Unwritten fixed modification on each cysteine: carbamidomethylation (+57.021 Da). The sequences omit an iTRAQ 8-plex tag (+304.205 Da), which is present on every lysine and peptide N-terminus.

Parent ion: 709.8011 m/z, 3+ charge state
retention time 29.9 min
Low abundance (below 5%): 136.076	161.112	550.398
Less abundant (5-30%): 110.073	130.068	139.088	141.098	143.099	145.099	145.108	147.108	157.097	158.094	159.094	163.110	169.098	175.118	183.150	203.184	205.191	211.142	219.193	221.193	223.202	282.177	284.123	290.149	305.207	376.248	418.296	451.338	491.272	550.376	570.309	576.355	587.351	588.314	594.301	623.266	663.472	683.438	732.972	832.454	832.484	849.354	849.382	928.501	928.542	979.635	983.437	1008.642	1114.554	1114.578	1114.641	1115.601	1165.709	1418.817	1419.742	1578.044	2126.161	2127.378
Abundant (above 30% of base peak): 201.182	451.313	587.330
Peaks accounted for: 418.296: b1, 451.313: y1, 550.376: y2, 576.355: b3, 663.472: y3, 683.438: b7 2+, 732.972: b8 2+, 1578.044: b9
Plausible peptides:
1. LTGKPLFVLVK [0.90]
Formula: C81[13C]21H175N22[15N]3O22; Calculated mass: 2126.3959 Da; Share of listed intensity explained: 11%; Bond coverage: 6 of 10; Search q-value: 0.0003; Species: Arachis hypogaea; Precursor neutral mass: 2126.381 Da; Residues the ladder does not order: T2-G3, K4-F7

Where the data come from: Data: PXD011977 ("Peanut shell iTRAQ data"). The sample comes from Arachis hypogaea. Sample conditions: run type: fraction series; material: shell; extract: high-pH reversed-phase peptide fraction; itraq channels: mixed treatment conditions. Cleaved with trypsin. MS used: TripleTOF 5600.